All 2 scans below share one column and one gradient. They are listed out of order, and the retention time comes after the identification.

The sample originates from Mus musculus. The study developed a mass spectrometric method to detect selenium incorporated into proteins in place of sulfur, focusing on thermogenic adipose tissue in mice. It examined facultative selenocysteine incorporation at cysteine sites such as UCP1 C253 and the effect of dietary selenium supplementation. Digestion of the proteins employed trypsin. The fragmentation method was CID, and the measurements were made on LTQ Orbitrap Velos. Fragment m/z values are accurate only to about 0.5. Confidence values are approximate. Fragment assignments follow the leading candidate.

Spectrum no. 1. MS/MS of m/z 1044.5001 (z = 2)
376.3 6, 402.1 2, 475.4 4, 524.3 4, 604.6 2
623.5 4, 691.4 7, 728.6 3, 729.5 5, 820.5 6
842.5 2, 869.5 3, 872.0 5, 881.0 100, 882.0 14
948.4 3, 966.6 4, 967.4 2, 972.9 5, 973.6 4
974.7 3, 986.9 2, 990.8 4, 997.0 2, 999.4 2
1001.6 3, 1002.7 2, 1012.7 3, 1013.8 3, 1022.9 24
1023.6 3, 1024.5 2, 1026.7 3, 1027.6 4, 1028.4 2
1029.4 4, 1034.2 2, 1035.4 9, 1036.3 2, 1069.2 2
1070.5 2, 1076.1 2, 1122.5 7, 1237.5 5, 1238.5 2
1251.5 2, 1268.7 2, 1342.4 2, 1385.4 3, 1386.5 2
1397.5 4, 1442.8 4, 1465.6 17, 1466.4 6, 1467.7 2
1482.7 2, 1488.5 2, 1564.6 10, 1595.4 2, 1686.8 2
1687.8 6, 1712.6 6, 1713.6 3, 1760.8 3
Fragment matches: 376.3 -> y1 | 475.4 -> y2 | 524.3 -> b4 | 623.5 -> b5 | 691.4 -> y4 | 820.5 -> y5 | 881.0 -> y13^2+ | 1237.5 -> y9 | 1238.5 -> y9 isotope | 1251.5 -> b10-17 | 1397.5 -> b11 | 1465.6 -> y10 | 1466.4 -> y10 isotope | 1564.6 -> y11 | 1712.6 -> b14 | 1713.6 -> b14 isotope | 1760.8 -> y13
Sequence: C[Nethylmaleimide]VPVVC[Nethylmaleimide]DSSQESEVK[TMT6plex]
Match probability: 0.99
Elution time: 51.1 minutes

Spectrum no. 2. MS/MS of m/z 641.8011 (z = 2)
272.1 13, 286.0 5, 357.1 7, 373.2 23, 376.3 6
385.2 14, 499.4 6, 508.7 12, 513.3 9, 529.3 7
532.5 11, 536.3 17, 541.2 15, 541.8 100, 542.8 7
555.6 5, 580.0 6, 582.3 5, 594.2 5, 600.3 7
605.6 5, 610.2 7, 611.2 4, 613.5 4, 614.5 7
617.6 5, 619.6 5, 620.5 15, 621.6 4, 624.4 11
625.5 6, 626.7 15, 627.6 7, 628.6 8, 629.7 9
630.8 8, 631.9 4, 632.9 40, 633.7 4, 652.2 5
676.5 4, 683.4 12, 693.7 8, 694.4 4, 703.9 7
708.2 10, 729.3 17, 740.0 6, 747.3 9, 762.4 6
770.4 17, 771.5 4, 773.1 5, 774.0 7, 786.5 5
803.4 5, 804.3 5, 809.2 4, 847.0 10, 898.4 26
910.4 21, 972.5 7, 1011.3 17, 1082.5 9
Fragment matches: 272.1 -> y2 | 286.0 -> b2 | 357.1 -> a3 | 373.2 -> y3 | 385.2 -> b3 | 499.4 -> y8^2+ | 513.3 -> b4 | 536.3 -> y4 | 582.3 -> b5-18 | 600.3 -> b5 | 632.9 -> p-18^2+ | 683.4 -> y5 | 729.3 -> b6-18 | 747.3 -> b6 | 770.4 -> y6 | 771.5 -> y6 isotope | 898.4 -> y7 | 910.4 -> b7 | 1011.3 -> b8
Sequence: C[Nethylmaleimide]GVQSFYTPR
Match probability: 0.99
Elution time: 48.6 minutes